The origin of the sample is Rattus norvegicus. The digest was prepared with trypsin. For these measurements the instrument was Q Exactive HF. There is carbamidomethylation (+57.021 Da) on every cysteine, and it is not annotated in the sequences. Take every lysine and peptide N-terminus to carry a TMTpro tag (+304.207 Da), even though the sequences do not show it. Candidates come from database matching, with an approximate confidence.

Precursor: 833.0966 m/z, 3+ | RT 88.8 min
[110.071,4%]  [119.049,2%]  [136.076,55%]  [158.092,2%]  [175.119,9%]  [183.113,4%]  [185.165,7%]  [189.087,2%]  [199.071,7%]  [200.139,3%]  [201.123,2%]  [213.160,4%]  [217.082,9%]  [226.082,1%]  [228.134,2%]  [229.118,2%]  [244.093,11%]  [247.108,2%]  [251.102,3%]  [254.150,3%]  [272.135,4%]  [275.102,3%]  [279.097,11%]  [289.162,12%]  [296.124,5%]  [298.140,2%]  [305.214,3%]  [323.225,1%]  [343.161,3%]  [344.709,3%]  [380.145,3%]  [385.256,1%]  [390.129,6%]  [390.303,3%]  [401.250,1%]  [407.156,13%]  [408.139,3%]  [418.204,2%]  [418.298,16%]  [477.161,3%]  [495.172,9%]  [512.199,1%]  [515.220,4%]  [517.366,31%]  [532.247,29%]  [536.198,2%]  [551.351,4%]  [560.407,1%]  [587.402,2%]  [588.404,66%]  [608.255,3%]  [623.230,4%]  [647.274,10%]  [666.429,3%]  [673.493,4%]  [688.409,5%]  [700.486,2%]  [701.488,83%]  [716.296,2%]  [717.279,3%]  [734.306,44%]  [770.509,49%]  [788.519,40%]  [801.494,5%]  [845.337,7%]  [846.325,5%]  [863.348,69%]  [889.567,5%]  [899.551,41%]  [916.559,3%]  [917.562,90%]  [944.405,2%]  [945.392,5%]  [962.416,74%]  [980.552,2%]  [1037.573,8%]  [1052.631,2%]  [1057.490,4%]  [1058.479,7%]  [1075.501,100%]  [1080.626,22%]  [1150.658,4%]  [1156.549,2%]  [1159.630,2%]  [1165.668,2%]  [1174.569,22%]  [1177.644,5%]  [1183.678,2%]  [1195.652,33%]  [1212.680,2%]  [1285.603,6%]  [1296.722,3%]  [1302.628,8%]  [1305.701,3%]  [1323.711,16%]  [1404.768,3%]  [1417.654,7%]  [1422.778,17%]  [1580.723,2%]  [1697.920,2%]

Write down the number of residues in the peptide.
It contains 19 residues.

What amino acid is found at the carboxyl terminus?
It is arginine (R).

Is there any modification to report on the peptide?
None.

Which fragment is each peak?
175.119 = y1 | 289.162 = y2 | 418.204 = y3 | 532.247 = y4 | 647.274 = y5 | 734.306 = y6 | 863.348 = y7 | 962.416 = y8 | 1075.501 = y9 | 1174.569 = y10 | 1302.628 = y11 | 1417.654 = y12 | 1580.723 = y13 | 418.298 = b1 | 517.366 = b2 | 588.404 = b3 | 701.488 = b4 | 788.519 = b5 | 917.562 = b6 | 1080.626 = b7 | 1195.652 = b8 | 1323.711 = b9 | 1422.778 = b10 | 158.092 = y1-17 | 272.135 = y2-17 | 515.220 = y4-17 | 716.296 = y6-18 | 717.279 = y6-17 | 845.337 = y7-18 | 846.325 = y7-17 | 944.405 = y8-18 | 945.392 = y8-17 | 1057.490 = y9-18 | 1058.479 = y9-17 | 1156.549 = y10-18 | 1285.603 = y11-17 | 770.509 = b5-18 | 899.551 = b6-18 | 1177.644 = b8-18 | 1305.701 = b9-18 | 1404.768 = b10-18 | 390.303 = a1 | 560.407 = a3 | 673.493 = a4 | 889.567 = a6 | 1052.631 = a7 | 183.113 = LS-18 internal | 185.165 = VL-28 internal | 189.087 = SE-28 internal | 199.071 = SE-18 internal | 200.139 = QV-28 internal | 201.123 = LS internal | 213.160 = VL internal | 217.082 = SE internal | 228.134 = QV internal | 229.118 = VE internal | 244.093 = DQ internal | 251.102 = YD-28 internal | 279.097 = YD internal | 343.161 = DQV internal | 380.145 = SEY internal | 390.129 = EYD-18 internal | 407.156 = YDQ internal | 408.139 = EYD internal | 495.172 = SEYD internal | 536.198 = EYDQ internal | 136.076 = Imm-Y | 305.214 = whole tag

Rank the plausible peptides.
* LVALSEYDQVLVESDNENR, probability 0.99

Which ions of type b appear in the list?
b1, b2, b3, b4, b5, b6, b7, b8, b9 and b10.

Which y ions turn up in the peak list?
y1, y2, y3, y4, y5, y6, y7, y8, y9, y10, y11, y12 and y13.

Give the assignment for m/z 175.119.
m/z 175.119 is identified as y1, representing the last residue (R), charge 1+.

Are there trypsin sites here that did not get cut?
It has none.